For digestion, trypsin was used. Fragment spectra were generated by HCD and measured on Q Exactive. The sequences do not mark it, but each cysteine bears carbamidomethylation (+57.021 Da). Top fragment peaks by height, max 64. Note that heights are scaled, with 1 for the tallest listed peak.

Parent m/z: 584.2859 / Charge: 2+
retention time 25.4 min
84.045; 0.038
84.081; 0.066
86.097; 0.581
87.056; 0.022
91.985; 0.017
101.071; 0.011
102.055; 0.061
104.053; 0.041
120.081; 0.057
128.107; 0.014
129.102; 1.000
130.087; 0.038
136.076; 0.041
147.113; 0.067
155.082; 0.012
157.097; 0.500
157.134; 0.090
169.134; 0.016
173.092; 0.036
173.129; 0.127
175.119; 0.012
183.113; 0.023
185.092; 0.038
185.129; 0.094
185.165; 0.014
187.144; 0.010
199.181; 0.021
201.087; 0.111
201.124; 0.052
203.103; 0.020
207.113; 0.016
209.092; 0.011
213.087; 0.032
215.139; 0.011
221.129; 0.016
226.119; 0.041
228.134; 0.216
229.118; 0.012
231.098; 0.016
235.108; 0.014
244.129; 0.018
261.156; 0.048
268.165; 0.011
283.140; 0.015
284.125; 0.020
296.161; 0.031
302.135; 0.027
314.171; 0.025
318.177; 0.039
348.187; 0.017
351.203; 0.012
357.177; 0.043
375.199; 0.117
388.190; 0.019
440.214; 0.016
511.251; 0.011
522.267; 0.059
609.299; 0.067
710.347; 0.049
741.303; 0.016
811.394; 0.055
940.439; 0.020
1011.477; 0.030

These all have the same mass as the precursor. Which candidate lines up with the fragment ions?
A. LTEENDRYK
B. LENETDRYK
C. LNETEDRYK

C, namely LNETEDRYK.

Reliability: confident, 98%
Peak assignments: 84.045 immonium E-H2O, 84.081 immonium K-NH3, 86.097 immonium L/I, 87.056 immonium N, 102.055 immonium E, 129.102 y1-H2O, 130.087 y1-NH3, 136.076 immonium Y, 147.113 y1, 228.134 b2, 357.177 b3, 440.214 b4-H2O, 710.347 y5, 811.394 y6, 940.439 y7